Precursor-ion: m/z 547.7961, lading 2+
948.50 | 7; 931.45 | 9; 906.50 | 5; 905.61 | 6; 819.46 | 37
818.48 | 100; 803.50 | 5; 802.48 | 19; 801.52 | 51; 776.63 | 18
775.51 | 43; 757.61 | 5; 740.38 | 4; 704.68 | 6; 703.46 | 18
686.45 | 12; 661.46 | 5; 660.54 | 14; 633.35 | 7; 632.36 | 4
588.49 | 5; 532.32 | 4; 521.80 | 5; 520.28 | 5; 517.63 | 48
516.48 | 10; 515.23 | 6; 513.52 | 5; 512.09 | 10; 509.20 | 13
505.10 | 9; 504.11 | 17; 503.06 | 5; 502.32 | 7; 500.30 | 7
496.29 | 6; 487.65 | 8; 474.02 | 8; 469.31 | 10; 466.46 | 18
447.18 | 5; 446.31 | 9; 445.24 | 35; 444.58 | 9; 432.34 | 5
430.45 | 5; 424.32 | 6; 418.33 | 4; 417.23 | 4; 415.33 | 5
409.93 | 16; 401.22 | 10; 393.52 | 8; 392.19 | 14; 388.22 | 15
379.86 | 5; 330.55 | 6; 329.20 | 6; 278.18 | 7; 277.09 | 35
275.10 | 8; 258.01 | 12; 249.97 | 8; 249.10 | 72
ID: YLDK[Carbamyl]SGLQK
Confidence: 85%
Mods: carbamylation on K4 | Chemical formula: C48H79N13O16 | Error: +0.8 ppm | Bond coverage: 8 of 8 | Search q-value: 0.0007 | Order not shown by the fragments: none
Annotation:
818.48  y7
249.10  a2
819.46  y7 13C
445.24  y4
277.09  b2
703.46  y6
466.46  y8(2+)
409.93  y7(2+)
388.22  y3
392.19  b3
686.45  y6-NH3
931.45  y8
446.31  y4 13C
275.10  y2
948.50  b8
633.35  b5-NH3
515.23  y5-NH3
632.36  b5-H2O
532.32  y5

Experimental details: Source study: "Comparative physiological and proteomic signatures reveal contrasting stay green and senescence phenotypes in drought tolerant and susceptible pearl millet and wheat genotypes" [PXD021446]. The study covers Triticum aestivum and [Pennisetum] glaucum subsp. monodii. Conditions of this sample: extract: total protein, SDS-PAGE pre-fractionated, in-gel tryptic digest. The digestion used trypsin. Instrument = LTQ Orbitrap Elite; fragmentation = CID. Fragments were measured at unit resolution, so match them within 0.5 m/z.